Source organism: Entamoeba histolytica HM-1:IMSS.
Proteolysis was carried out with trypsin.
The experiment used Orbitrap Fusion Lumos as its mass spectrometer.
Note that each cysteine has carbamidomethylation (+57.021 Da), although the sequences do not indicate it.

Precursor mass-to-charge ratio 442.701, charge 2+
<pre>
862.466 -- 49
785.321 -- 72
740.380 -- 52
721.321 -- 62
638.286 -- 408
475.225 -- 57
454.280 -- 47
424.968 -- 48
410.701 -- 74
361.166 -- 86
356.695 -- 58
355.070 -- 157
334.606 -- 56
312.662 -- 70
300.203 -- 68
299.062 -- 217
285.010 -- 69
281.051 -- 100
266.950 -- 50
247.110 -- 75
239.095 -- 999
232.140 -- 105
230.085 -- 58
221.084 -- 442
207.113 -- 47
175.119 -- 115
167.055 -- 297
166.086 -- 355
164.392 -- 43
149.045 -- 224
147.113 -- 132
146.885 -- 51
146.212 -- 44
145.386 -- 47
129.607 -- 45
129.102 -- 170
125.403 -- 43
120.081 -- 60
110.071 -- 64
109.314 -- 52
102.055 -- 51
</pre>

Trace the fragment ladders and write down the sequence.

The neutral mass is 883.387 Da for the 2+ precursor at m/z 442.701.

y series read C-terminus first; origin at water plus a proton (19.018):
y1 175.119: +156.101 = R
y2 232.140: +57.021 = G
y4 475.225: +243.085 = tentatively D + Q, or E + N, or G + W, order unknown
y5 638.286: +163.061 = Y
y6 785.321: +147.035 = M(+15.99)
What remains between the final y ion and the whole peptide (MH+)? 99.07 = V

What the steps support is VM(ox)Y{243.085}GR; they leave the rest open.

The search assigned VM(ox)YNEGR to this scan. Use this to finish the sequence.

Gap 243.085 -> NE (243.086)
Total: 883.386 Da calculated, 883.387 Da from the precursor.

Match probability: 99%
Peaks accounted for:
* 638.286 = y5
* 175.119 = y1
* 232.140 = y2
* 247.110 = b2
* 410.701 = p-CH4SO^2
* 785.321 = y6
* 721.321 = y6-CH4SO
* 475.225 = y4
* 102.055 = immonium E